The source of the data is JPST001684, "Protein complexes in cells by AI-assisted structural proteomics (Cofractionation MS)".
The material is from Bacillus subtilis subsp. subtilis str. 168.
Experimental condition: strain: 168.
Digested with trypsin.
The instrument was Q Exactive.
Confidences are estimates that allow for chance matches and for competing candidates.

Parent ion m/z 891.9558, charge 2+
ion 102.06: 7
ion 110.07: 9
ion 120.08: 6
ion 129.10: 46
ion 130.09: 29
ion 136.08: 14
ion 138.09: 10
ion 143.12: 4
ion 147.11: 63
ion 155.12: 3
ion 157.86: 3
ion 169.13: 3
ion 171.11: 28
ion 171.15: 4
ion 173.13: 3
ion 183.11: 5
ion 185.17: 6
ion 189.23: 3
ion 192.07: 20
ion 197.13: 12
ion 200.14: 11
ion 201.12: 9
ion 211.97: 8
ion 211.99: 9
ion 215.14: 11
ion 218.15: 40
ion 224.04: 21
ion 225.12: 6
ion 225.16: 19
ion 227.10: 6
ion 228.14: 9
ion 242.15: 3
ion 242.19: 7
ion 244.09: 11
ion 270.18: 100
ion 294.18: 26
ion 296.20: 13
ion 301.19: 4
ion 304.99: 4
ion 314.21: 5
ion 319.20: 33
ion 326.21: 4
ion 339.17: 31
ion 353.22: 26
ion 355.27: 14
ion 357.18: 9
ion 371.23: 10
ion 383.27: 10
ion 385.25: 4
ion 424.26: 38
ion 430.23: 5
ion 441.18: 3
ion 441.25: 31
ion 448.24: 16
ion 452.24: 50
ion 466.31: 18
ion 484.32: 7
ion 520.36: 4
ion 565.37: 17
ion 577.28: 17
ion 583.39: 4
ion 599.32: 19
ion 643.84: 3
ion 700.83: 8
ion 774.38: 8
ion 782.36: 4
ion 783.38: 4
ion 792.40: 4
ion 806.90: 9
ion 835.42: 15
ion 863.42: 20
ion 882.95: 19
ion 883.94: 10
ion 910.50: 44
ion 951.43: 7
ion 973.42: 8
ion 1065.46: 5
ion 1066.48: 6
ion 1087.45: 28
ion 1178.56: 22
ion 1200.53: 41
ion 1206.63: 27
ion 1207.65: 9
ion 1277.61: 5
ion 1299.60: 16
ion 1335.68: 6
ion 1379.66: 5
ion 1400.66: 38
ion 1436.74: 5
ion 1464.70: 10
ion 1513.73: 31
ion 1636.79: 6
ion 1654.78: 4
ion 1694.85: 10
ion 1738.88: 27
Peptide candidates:
* IGVLTVLNGTTDEETAK with a sodium ion in place of a proton (+21.982 Da) (unlocalised), 90%
Protein match: Elongation factor Ts (tsf, P80700)
Residues: 162-178
Taxon: Bacillus subtilis
What each peak is:
147.11  y1
218.15  y2
319.20  y3
448.24  y4
577.28  y5
973.42  y9
1087.45  y10
1200.53  y11
1299.60  y12
1400.66  y13
700.83  y13^2
1513.73  y14
806.90  y15^2
835.42  y16^2
171.11  b2
270.18  b3
383.27  b4
484.32  b5
583.39  b6
1206.63  b12
1335.68  b13
1464.70  b14
1636.79  b16
129.10  y1-H2O
130.09  y1-NH3
200.14  y2-H2O
201.12  y2-NH3
301.19  y3-H2O
430.23  y4-H2O
466.31  b5-H2O
565.37  b6-H2O
143.12  a2
242.19  a3
355.27  a4
882.95  precursor-H2O^2
197.13  internal LT-H2O
215.14  internal LT
228.14  internal LN
296.20  internal VLT-H2O
314.21  internal VLT
371.23  internal GVLT
102.06  immonium E